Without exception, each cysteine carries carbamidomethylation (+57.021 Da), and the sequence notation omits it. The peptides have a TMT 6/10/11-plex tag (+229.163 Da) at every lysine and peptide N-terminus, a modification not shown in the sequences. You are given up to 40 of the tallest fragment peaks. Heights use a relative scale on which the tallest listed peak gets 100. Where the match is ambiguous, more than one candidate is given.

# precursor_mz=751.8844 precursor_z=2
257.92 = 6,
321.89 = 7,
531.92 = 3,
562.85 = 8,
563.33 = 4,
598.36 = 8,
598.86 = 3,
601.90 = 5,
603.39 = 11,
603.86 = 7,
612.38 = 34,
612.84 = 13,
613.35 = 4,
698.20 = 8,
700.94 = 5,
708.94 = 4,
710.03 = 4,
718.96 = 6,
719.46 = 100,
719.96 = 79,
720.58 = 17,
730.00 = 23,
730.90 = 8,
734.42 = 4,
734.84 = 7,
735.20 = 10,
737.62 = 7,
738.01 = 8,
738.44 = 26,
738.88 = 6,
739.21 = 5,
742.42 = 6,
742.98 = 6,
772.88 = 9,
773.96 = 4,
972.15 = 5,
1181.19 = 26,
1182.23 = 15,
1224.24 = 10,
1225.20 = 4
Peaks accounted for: none
Sequence: no reliable match
Observed mass: 1501.754 Da

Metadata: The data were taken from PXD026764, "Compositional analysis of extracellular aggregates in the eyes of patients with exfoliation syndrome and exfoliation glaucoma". The biological material was derived from Homo sapiens. Proteolysis: trypsin. Note that the data were acquired on Orbitrap Fusion with CID fragmentation. Fragment m/z values are accurate only to about 0.5.